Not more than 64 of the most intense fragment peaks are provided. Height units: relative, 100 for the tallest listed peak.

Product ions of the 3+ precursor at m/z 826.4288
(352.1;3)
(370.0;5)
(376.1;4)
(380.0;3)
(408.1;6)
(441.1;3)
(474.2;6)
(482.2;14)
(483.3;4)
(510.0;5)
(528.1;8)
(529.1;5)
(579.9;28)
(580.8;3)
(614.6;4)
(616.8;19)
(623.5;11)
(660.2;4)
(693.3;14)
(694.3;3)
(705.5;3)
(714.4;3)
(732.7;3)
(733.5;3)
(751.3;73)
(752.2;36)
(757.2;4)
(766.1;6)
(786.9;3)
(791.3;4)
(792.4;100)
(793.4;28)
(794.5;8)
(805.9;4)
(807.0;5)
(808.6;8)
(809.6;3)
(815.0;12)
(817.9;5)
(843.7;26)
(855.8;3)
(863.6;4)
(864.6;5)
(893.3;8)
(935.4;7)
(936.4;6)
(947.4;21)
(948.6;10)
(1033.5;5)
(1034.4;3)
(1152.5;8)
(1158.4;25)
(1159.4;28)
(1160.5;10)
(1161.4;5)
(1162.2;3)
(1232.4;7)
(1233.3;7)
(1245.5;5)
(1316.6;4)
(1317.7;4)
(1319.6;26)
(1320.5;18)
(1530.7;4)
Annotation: 482.2: y4, 751.3: y7, 947.4: y9, 1158.4: y11, 579.9: y11++, 1245.5: y12, 623.5: y12++, 1316.6: y13, 843.7: y17++, 693.3: b4, 792.4: b5, 1033.5: b8, 616.8: b10++, 1319.6: b11, 1530.7: b13, 483.3: y4 isotope, 694.3: b4 isotope, 752.2: y7 isotope, 793.4: b5 isotope, 948.6: y9 isotope, 1034.4: b8 isotope, 1320.5: b11 isotope
Likeliest peptide: [TMTpro]-ATSEVPGSQASPNPVPGDGLHR - 99%
PTMs: a TMTpro tag on the N-terminus | Chemical formula: C99[13C]7H170N30[15N]2O36 | Calculated mass: 2476.2631 Da | Share of listed intensity explained: 67% | Backbone bonds with an ion: 9 of 21 | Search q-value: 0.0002

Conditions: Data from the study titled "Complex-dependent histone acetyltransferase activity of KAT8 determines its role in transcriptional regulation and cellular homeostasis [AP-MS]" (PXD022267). This one is from Homo sapiens. The sample: strain: THP-1; material: cells, anti-FLAG immunoprecipitate; treatment: anti-FLAG pull-down; mixed bait: parental, FLAG-KANSL2, FLAG-KANSL3, FLAG-KAT8. Proteins were subjected to digestion with trypsin. Precursors were fragmented using CID; instrument: Orbitrap Fusion Lumos. The fragment scans are low resolution (about ±0.5 m/z).